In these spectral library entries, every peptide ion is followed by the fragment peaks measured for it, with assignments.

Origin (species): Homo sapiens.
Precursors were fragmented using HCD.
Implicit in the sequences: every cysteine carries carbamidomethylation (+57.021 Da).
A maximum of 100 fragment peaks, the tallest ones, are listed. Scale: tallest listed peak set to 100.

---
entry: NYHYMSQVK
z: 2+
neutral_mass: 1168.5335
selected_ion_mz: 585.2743
x: [110.065, 110.072, 119.133, 120.081, 129.102, 130.086, 136.076, 147.112, 147.874, 157.133, 173.004, 187.070, 204.297, 213.993, 221.907, 233.092, 244.165, 245.572, 246.179, 249.099, 250.119, 261.089, 282.721, 284.009, 296.331, 301.129, 397.161, 415.171, 416.421, 446.721, 454.264, 454.976, 461.268, 480.694, 496.992, 528.247, 533.241, 533.752, 559.248, 568.242, 576.760, 578.235, 592.313, 647.256, 709.270, 746.321, 755.376, 759.552, 765.348, 892.428, 1023.445]
rel: [3, 44, 2, 4, 22, 9, 14, 27, 3, 6, 3, 4, 3, 5, 3, 6, 10, 4, 6, 4, 46, 5, 4, 4, 4, 23, 29, 26, 4, 100, 7, 4, 8, 4, 8, 8, 24, 7, 6, 4, 23, 10, 40, 5, 7, 6, 73, 6, 6, 49, 5]
assignment: [null, "immonium H", null, null, "y1-H2O", "y1-NH3", "immonium Y", "y1", null, null, null, null, null, null, null, null, null, null, "y2", null, "a2", "b2-NH3", null, null, null, "internal YH", "b3-H2O", "b3", null, "y7²⁺", null, null, "y4", null, null, "y8²⁺", null, null, null, null, "precursor-NH3²⁺", "b4", "y5", null, "b5", null, "y6", null, null, "y7", "b8"]
Assignment confidence: very strong